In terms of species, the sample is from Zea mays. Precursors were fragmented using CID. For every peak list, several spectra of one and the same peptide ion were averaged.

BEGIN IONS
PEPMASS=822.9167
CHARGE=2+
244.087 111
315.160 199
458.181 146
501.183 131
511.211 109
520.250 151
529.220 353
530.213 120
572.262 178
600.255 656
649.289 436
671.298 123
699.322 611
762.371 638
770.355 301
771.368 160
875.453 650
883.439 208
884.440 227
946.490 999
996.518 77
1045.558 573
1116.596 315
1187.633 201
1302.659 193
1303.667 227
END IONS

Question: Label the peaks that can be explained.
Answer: 520.250 is y4, 649.289 is y5 +E, 762.371 is y6 +L, 875.453 is y7 +L, 946.490 is y8 +A, 1045.558 is y9 +V, 1116.596 is y10 +A, 1187.633 is y11 +A, 1302.659 is y12 +D, 244.087 is b3 +GGE, 458.181 is b5 +VD, 529.220 is b6 +A, 600.255 is b7 +A, 699.322 is b8 +V, 770.355 is b9 +A, 883.439 is b10 +L, 996.518 is b11 +L, 511.211 is b6-H2O, 572.262 is a7, 771.368 is b9 M+1, 884.440 is b10 M+1, 1303.667 is y12 M+1

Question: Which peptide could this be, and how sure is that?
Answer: GGEVDAAVALLEDMVR
Estimated confidence: 0.99
Other candidates: n/a

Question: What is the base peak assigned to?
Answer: The signal at m/z 946.490 is annotated y8: the last 8 residues (ALLEDMVR), charge 1+.

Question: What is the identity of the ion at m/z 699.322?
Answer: The m/z 699.322 peak is b8, meaning the first 8 residues (GGEVDAAV), charge 1+.

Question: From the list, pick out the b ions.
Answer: b3, b5, b6, b7, b8, b9, b10 and b11.

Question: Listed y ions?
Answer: y4, y5, y6, y7, y8, y9, y10, y11 and y12.